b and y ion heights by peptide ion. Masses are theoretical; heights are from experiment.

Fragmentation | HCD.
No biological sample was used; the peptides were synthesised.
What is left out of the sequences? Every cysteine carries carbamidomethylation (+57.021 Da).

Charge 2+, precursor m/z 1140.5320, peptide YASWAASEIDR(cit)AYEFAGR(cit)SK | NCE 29
mass_to_charge:234.14 I:609 label:y(2)
mass_to_charge:235.11 I:410 label:b(2)
mass_to_charge:322.14 I:529 label:b(3)
mass_to_charge:391.23 I:80 label:y(3)
mass_to_charge:448.25 I:759 label:y(4)
mass_to_charge:508.22 I:140 label:b(4)
mass_to_charge:519.29 I:699 label:y(5)
mass_to_charge:579.26 I:450 label:b(5)
mass_to_charge:650.29 I:350 label:b(6)
mass_to_charge:666.36 I:779 label:y(6)
mass_to_charge:737.33 I:100 label:b(7)
mass_to_charge:795.40 I:470 label:y(7)
mass_to_charge:866.37 I:130 label:b(8)
mass_to_charge:958.46 I:999 label:y(8)
mass_to_charge:1029.50 I:759 label:y(9)
mass_to_charge:1186.59 I:110 label:y(10)
mass_to_charge:1301.61 I:310 label:y(11)
mass_to_charge:1414.70 I:330 label:y(12)
mass_to_charge:1630.77 I:90 label:y(14)

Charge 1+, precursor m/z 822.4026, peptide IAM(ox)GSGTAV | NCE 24
mass_to_charge:332.16 I:130 label:b(3)
mass_to_charge:389.19 I:90 label:b(4)
mass_to_charge:434.22 I:50 label:y(5)
mass_to_charge:476.22 I:250 label:b(5)
mass_to_charge:491.25 I:310 label:y(6)
mass_to_charge:533.24 I:180 label:b(6)
mass_to_charge:634.29 I:539 label:b(7)
mass_to_charge:638.28 I:539 label:y(7)
mass_to_charge:705.32 I:999 label:b(8)
mass_to_charge:709.32 I:100 label:y(8)

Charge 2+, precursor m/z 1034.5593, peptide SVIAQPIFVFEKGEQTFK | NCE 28
mass_to_charge:147.11 I:60 label:y(1)
mass_to_charge:187.11 I:210 label:b(2)
mass_to_charge:294.18 I:50 label:y(2)
mass_to_charge:300.19 I:549 label:b(3)
mass_to_charge:371.23 I:430 label:b(4)
mass_to_charge:499.29 I:120 label:b(5)
mass_to_charge:709.35 I:70 label:y(6)
mass_to_charge:785.42 I:470 label:y(13)(2+)
mass_to_charge:837.45 I:100 label:y(7)
mass_to_charge:849.45 I:60 label:y(14)(2+)
mass_to_charge:884.97 I:130 label:y(15)(2+)
mass_to_charge:941.51 I:130 label:y(16)(2+)
mass_to_charge:966.49 I:90 label:y(8)
mass_to_charge:1113.56 I:230 label:y(9)
mass_to_charge:1212.63 I:170 label:y(10)
mass_to_charge:1359.69 I:160 label:y(11)
mass_to_charge:1472.78 I:60 label:y(12)
mass_to_charge:1569.83 I:999 label:y(13)
mass_to_charge:1697.89 I:70 label:y(14)
mass_to_charge:1768.93 I:60 label:y(15)

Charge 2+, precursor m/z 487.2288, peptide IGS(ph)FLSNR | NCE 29
mass_to_charge:171.11 I:240 label:b(2)
mass_to_charge:175.12 I:120 label:y(1)
mass_to_charge:245.14 I:40 label:y(4)(2+)
mass_to_charge:289.16 I:80 label:y(2)
mass_to_charge:318.68 I:10 label:y(5)(2+)
mass_to_charge:338.11 I:120 label:b(3)
mass_to_charge:376.19 I:909 label:y(3)
mass_to_charge:489.28 I:999 label:y(4)
mass_to_charge:636.35 I:430 label:y(5)
mass_to_charge:803.34 I:150 label:y(6)
mass_to_charge:860.37 I:260 label:y(7)

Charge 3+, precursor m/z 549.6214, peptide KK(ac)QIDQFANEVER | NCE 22
mass_to_charge:175.12 I:50 label:y(1)
mass_to_charge:299.21 I:30 label:b(2)
mass_to_charge:304.16 I:110 label:y(2)
mass_to_charge:323.66 I:110 label:y(5)(2+)
mass_to_charge:328.19 I:200 label:b(5)(2+)
mass_to_charge:359.18 I:140 label:y(6)(2+)
mass_to_charge:392.22 I:370 label:b(6)(2+)
mass_to_charge:403.23 I:220 label:y(3)
mass_to_charge:427.27 I:100 label:b(3)
mass_to_charge:432.71 I:200 label:y(7)(2+)
mass_to_charge:465.76 I:589 label:b(7)(2+)
mass_to_charge:496.74 I:60 label:y(8)(2+)
mass_to_charge:501.27 I:300 label:b(8)(2+)
mass_to_charge:532.27 I:250 label:y(4)
mass_to_charge:540.35 I:170 label:b(4)
mass_to_charge:554.26 I:30 label:y(9)(2+)
mass_to_charge:558.30 I:70 label:b(9)(2+)
mass_to_charge:610.80 I:20 label:y(10)(2+)
mass_to_charge:622.82 I:210 label:b(10)(2+)
mass_to_charge:646.32 I:999 label:y(5)
mass_to_charge:655.38 I:270 label:b(5)
mass_to_charge:717.35 I:869 label:y(6)
mass_to_charge:736.87 I:10 label:b(12)(2+)
mass_to_charge:783.44 I:639 label:b(6)
mass_to_charge:864.42 I:360 label:y(7)
mass_to_charge:930.50 I:190 label:b(7)
mass_to_charge:992.48 I:50 label:y(8)
mass_to_charge:1001.54 I:100 label:b(8)
mass_to_charge:1115.58 I:10 label:b(9)

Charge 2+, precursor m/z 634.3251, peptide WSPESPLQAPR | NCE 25
mass_to_charge:272.17 I:20 label:y(2)
mass_to_charge:274.12 I:70 label:b(2)
mass_to_charge:343.21 I:30 label:y(3)
mass_to_charge:384.72 I:20 label:y(7)(2+)
mass_to_charge:471.27 I:10 label:y(4)
mass_to_charge:497.77 I:999 label:y(9)(2+)
mass_to_charge:541.29 I:60 label:y(10)(2+)
mass_to_charge:681.40 I:110 label:y(6)
mass_to_charge:768.44 I:90 label:y(7)
mass_to_charge:897.48 I:30 label:y(8)
mass_to_charge:994.53 I:150 label:y(9)
mass_to_charge:1081.56 I:20 label:y(10)

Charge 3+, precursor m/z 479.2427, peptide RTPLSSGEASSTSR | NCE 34
mass_to_charge:175.12 I:170 label:y(1)
mass_to_charge:178.11 I:30 label:b(3)(2+)
mass_to_charge:234.65 I:20 label:b(4)(2+)
mass_to_charge:258.16 I:190 label:b(2)
mass_to_charge:262.15 I:110 label:y(2)
mass_to_charge:269.14 I:30 label:y(5)(2+)
mass_to_charge:278.17 I:40 label:b(5)(2+)
mass_to_charge:350.19 I:20 label:b(7)(2+)
mass_to_charge:355.21 I:20 label:b(3)
mass_to_charge:363.20 I:210 label:y(3)
mass_to_charge:414.71 I:20 label:b(8)(2+)
mass_to_charge:450.23 I:569 label:y(4)
mass_to_charge:468.29 I:400 label:b(4)
mass_to_charge:537.26 I:999 label:y(5)
mass_to_charge:555.32 I:270 label:b(5)
mass_to_charge:608.30 I:809 label:y(6)
mass_to_charge:642.36 I:190 label:b(6)
mass_to_charge:699.38 I:470 label:b(7)
mass_to_charge:737.34 I:140 label:y(7)
mass_to_charge:794.36 I:170 label:y(8)
mass_to_charge:828.42 I:529 label:b(8)
mass_to_charge:881.40 I:70 label:y(9)
mass_to_charge:899.46 I:50 label:b(9)
mass_to_charge:968.43 I:60 label:y(10)

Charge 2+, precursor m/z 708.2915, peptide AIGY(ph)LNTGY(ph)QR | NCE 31
mass_to_charge:175.12 I:400 label:y(1)
mass_to_charge:185.13 I:290 label:b(2)
mass_to_charge:242.15 I:210 label:b(3)
mass_to_charge:485.18 I:490 label:b(4)
mass_to_charge:546.21 I:80 label:y(3)
mass_to_charge:603.23 I:689 label:y(4)
mass_to_charge:672.77 I:70 label:y(10)(2+)
mass_to_charge:704.28 I:679 label:y(5)
mass_to_charge:818.32 I:999 label:y(6)
mass_to_charge:931.40 I:709 label:y(7)
mass_to_charge:1231.45 I:889 label:y(9)

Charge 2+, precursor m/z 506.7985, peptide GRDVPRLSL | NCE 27
mass_to_charge:132.10 I:148 label:y(1)
mass_to_charge:214.13 I:222 label:b(2)
mass_to_charge:219.13 I:333 label:y(2)
mass_to_charge:329.16 I:814 label:b(3)
mass_to_charge:341.19 I:407 label:b(6)(2+)
mass_to_charge:397.74 I:74 label:b(7)(2+)
mass_to_charge:428.23 I:222 label:b(4)
mass_to_charge:441.25 I:222 label:b(8)(2+)
mass_to_charge:585.37 I:629 label:y(5)
mass_to_charge:684.44 I:999 label:y(6)
mass_to_charge:799.47 I:703 label:y(7)

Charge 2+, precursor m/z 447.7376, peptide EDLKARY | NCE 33
mass_to_charge:182.08 I:100 label:y(1)
mass_to_charge:245.08 I:230 label:b(2)
mass_to_charge:269.16 I:100 label:y(4)(2+)
mass_to_charge:325.70 I:390 label:y(5)(2+)
mass_to_charge:338.18 I:120 label:y(2)
mass_to_charge:357.20 I:360 label:b(6)(2+)
mass_to_charge:383.22 I:140 label:y(6)(2+)
mass_to_charge:409.22 I:999 label:y(3)
mass_to_charge:537.31 I:839 label:y(4)
mass_to_charge:557.29 I:20 label:b(5)
mass_to_charge:650.40 I:330 label:y(5)
mass_to_charge:713.39 I:40 label:b(6)
mass_to_charge:765.43 I:90 label:y(6)

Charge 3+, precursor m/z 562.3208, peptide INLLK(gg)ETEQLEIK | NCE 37
mass_to_charge:147.11 I:330 label:y(1)
mass_to_charge:228.13 I:999 label:b(2)
mass_to_charge:260.20 I:420 label:y(2)
mass_to_charge:341.22 I:360 label:b(3)
mass_to_charge:389.24 I:190 label:y(3)
mass_to_charge:454.30 I:20 label:b(4)
mass_to_charge:502.32 I:230 label:y(4)
mass_to_charge:616.33 I:160 label:y(9)(2+)
mass_to_charge:630.38 I:190 label:y(5)
mass_to_charge:672.87 I:80 label:y(10)(2+)
mass_to_charge:729.41 I:40 label:y(11)(2+)
mass_to_charge:759.42 I:180 label:y(6)
mass_to_charge:860.47 I:320 label:y(7)
mass_to_charge:989.51 I:360 label:y(8)
mass_to_charge:1231.65 I:150 label:y(9)
mass_to_charge:1344.74 I:40 label:y(10)

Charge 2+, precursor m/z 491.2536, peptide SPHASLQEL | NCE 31
mass_to_charge:132.10 I:999 label:y(1)
mass_to_charge:185.09 I:32 label:b(2)
mass_to_charge:261.14 I:95 label:y(2)
mass_to_charge:297.16 I:79 label:b(6)(2+)
mass_to_charge:322.15 I:270 label:b(3)
mass_to_charge:361.19 I:127 label:b(7)(2+)
mass_to_charge:393.19 I:428 label:b(4)
mass_to_charge:425.71 I:32 label:b(8)(2+)
mass_to_charge:480.22 I:380 label:b(5)
mass_to_charge:593.30 I:523 label:b(6)
mass_to_charge:721.36 I:729 label:b(7)
mass_to_charge:850.41 I:380 label:b(8)

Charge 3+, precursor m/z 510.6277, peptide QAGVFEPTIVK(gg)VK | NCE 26
mass_to_charge:147.11 I:50 label:y(1)
mass_to_charge:200.10 I:80 label:b(2)
mass_to_charge:246.18 I:80 label:y(2)
mass_to_charge:294.20 I:50 label:y(4)(2+)
mass_to_charge:350.74 I:60 label:y(5)(2+)
mass_to_charge:356.19 I:80 label:b(4)
mass_to_charge:449.79 I:999 label:y(7)(2+)
mass_to_charge:488.32 I:390 label:y(3)
mass_to_charge:503.26 I:150 label:b(5)
mass_to_charge:514.31 I:50 label:y(8)(2+)
mass_to_charge:587.39 I:799 label:y(4)
mass_to_charge:587.85 I:60 label:y(9)(2+)
mass_to_charge:632.30 I:290 label:b(6)
mass_to_charge:700.47 I:450 label:y(5)
mass_to_charge:801.52 I:190 label:y(6)
mass_to_charge:830.40 I:120 label:b(8)
mass_to_charge:898.57 I:370 label:y(7)
mass_to_charge:943.49 I:40 label:b(9)